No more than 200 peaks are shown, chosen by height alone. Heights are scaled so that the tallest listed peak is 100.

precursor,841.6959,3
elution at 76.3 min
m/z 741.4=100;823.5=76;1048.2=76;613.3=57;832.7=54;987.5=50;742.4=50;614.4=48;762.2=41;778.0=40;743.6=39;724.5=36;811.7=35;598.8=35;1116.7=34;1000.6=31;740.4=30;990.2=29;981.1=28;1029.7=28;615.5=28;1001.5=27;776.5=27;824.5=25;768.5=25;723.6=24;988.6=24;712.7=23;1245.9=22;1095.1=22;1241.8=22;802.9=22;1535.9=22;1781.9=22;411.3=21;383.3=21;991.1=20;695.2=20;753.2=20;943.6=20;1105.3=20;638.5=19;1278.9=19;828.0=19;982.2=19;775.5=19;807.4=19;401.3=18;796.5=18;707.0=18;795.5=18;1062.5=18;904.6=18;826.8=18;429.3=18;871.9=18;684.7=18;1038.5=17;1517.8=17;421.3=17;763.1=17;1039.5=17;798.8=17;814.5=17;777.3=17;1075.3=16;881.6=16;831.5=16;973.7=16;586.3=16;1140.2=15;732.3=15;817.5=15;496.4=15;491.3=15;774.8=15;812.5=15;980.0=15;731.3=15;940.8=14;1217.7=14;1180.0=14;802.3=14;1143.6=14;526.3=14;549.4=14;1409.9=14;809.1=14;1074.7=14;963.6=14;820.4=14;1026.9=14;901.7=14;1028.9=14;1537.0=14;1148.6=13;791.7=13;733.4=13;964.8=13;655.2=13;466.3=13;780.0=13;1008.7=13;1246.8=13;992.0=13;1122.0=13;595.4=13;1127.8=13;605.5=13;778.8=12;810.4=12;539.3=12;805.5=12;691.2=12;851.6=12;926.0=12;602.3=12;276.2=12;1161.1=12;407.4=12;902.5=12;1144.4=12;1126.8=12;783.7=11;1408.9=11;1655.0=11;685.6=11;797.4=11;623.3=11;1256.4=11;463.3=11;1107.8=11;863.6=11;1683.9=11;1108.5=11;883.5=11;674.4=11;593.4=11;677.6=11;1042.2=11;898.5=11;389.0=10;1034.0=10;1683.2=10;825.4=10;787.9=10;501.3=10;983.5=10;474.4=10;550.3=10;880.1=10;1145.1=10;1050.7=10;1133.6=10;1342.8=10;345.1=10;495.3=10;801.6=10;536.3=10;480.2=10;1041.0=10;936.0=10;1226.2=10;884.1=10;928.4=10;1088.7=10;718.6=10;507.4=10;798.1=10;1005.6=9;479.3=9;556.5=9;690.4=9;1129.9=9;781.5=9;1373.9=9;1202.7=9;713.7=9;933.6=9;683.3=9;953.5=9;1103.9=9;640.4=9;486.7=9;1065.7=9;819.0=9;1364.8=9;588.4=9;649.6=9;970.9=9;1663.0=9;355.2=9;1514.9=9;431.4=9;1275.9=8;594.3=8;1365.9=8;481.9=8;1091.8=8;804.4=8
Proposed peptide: unknown
Precursor neutral mass: 2522.066 Da

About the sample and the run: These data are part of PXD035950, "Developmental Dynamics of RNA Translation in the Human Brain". The analysed material came from Homo sapiens. Recorded for this sample: material: cerebral cortex; time: prenatal. Proteolysis was carried out with trypsin. Instrument = LTQ Orbitrap Velos; fragmentation = CID. Fragment masses are of low resolution, good to about 0.5 m/z.